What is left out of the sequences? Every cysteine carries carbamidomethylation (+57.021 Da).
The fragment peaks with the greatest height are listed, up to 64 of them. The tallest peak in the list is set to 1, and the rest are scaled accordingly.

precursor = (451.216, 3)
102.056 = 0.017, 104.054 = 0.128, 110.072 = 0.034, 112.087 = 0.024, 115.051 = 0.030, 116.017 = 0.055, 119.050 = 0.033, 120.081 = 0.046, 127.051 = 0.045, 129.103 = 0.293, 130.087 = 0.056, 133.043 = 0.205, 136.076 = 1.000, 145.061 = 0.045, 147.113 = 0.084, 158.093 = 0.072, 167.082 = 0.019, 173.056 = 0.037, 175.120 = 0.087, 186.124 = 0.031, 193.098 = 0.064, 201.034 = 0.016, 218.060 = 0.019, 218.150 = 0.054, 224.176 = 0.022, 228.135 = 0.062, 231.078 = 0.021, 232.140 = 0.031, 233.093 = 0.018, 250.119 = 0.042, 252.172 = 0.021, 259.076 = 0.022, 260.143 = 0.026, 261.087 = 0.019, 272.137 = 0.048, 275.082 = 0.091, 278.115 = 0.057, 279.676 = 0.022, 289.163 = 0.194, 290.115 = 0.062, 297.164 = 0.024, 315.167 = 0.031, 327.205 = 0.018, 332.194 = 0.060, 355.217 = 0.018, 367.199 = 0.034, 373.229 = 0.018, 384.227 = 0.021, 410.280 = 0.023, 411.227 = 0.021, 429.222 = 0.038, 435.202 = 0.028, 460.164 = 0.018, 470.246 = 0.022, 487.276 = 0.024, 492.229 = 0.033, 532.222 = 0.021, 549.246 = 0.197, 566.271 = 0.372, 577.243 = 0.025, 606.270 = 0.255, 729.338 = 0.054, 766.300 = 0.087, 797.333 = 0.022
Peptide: MKLNVCGGCNAK
Certainty: 99%
Other possibilities: n/a
Mods: only the fixed ones | Formula: C53H94N18O17S3 | Calculated mass: 1350.6206 Da | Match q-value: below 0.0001 | From protein: Selenide, water dikinase (selD, A0A0B7GWY0) | Residues: 1-12
Peak annotations:
imm(M)	104.054
y1-H2O	129.103
y1-NH3	130.087
imm(C(cam))	133.043
y1	147.113
y2	218.150
b2	260.143
internal CGG	275.082
y3-NH3	315.167
internal LNV	327.205
y3	332.194
b3-H2O	355.217
b3	373.229
b4-NH3	470.246
b4	487.276
y4	492.229
y5-NH3	532.222
y5	549.246
y6	606.270
b6-NH3	729.338
y7	766.300

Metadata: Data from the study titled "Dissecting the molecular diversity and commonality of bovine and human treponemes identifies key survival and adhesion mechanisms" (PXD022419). Sample details: material: cell pellet. The enzyme used for digestion was trypsin. Mass spectrometer used: Q Exactive.